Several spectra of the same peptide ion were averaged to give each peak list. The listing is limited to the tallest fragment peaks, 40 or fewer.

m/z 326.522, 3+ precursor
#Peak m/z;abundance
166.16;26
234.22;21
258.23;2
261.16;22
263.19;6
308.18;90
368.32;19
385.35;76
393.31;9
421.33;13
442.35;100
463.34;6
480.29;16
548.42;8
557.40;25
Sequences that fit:
  GIHLDGPLR | almost certain
Chemical formula: C43H72N14O12; Intensity explained: 76%; Cleavages seen: 4 of 8; Stretches of unproven order: G1-H3, P7-R9
Peak identities: 308.18 = b3; 368.32 = y3-NH3; 385.35 = y3; 393.31 = b8-H2O²⁺ or a4; 421.33 = b4; 442.35 = y4; 557.40 = y5

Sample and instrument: The sample material stems from Zea mays. Fragmentation type: HCD. The fragment scans are low resolution (about ±0.5 m/z).